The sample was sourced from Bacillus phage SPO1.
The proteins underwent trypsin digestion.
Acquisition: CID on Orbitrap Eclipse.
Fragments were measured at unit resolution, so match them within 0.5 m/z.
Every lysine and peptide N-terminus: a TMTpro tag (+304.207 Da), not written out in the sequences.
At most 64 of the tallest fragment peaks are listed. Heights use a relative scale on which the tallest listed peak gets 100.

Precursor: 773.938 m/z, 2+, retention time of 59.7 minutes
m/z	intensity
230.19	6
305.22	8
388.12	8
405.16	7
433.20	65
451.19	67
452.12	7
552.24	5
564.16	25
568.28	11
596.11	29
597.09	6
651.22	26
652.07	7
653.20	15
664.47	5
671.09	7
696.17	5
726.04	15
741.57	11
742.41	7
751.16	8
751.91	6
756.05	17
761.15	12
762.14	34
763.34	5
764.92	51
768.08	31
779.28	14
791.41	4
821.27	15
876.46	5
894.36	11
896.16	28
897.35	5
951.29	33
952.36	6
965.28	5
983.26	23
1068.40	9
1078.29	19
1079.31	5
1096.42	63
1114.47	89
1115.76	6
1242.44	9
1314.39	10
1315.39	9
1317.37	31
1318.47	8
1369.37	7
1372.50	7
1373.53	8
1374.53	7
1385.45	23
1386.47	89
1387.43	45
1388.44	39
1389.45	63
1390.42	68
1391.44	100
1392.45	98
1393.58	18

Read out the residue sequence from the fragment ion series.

The neutral mass of the precursor (m/z 773.938, 2+) is 1545.861 Da.

y series, C-terminal residue first, counted from water plus a proton (19.018):
y1 451.19: +432.17 = K(+304.21)
y2 564.16: +112.97 = L/I
y3 651.22: +87.06 = S
y4 779.28: +128.06 = Q
y5 894.36: +115.08 = D
y6 951.29: +56.93 = G
y7 1114.47: +163.18 = Y
Remainder from the last y ion to MH+: 432.40 = Q with the terminal +304.21

b fragments, read from the N-terminus, starting with one proton (1.007):
b2 596.11: +595.10 = tentatively Q + Y, after taking off the terminal +304.21, order unknown
b3 653.20: +57.09 = G
b4 768.08: +114.88 = D
b5 896.16: +128.08 = Q
b6 983.26: +87.10 = S
b7 1096.42: +113.16 = L/I
Delta (MH+ - H2O - last b): 432.44 = K(+304.21)

The peptide QYGDQSLK is the match, with a theoretical mass of 1545.865 Da. Telling L from I takes more than these masses.

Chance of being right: 0.99
Interpreted peaks:
* 405.16 = a(1)
* 433.20 = b(1) or y(1)-H2O
* 451.19 = y(1)
* 452.12 = y(1) M+1
* 564.16 = y(2)
* 568.28 = a(2)
* 596.11 = b(2)
* 597.09 = b(2) M+1
* 651.22 = y(3)
* 652.07 = y(3) M+1
* 653.20 = b(3)
* 751.16 = b(4)-NH3
* 761.15 = y(4)-H2O
* 764.92 = prec-H2O^2+
* 768.08 = b(4)
* 779.28 = y(4)
* 876.46 = y(5)-H2O
* 894.36 = y(5)
* 896.16 = b(5)
* 897.35 = b(5) M+1
* 951.29 = y(6)
* 952.36 = y(6) M+1
* 965.28 = b(6)-H2O
* 983.26 = b(6)
* 1068.40 = a(7)
* 1078.29 = b(7)-H2O
* 1096.42 = b(7)
* 1114.47 = y(7)